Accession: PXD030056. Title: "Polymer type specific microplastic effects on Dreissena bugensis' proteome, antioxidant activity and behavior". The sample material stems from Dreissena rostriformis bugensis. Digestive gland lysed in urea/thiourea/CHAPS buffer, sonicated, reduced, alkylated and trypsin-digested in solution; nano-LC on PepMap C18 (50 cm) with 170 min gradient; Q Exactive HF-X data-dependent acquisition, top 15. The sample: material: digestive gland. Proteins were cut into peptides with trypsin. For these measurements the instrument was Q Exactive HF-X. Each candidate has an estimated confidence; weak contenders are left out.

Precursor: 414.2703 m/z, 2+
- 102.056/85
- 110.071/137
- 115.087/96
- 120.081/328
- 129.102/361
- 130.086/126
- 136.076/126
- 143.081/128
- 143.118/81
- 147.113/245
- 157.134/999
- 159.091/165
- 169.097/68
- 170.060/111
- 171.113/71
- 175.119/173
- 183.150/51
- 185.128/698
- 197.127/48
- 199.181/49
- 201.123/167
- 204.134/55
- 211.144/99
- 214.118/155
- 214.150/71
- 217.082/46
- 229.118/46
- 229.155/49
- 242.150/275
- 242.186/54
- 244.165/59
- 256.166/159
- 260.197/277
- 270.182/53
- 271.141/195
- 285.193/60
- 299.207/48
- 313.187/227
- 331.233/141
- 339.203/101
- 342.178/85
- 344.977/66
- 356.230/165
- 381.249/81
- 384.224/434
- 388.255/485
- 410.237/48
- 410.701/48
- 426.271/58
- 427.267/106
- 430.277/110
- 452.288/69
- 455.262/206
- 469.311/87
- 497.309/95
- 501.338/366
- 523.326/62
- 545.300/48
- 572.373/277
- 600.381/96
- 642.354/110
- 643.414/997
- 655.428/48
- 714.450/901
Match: IAAALGALK [almost certain]
Modified residues: none; Mass error: -1.9 ppm; Peptide ends: one end was not made by the enzyme; Residues whose order the peaks leave open: none
Explained peaks: 115.087 internal AA-CO, 129.102 y1-H2O+, 130.086 y1-NH3+, 143.081 internal AA, 143.118 internal LG-CO, 147.113 y1+, 157.134 a2+, 171.113 internal LG, 185.128 b2+, 214.118 internal AAA, 242.150 internal ALG, 242.186 y2-H2O+, 256.166 b3+, 260.197 y2+, 313.187 internal AALG, 331.233 y3+, 388.255 y4+, 469.311 a6+, 497.309 b6+, 501.338 y5+, 572.373 y6+, 643.414 y7+, 714.450 y8+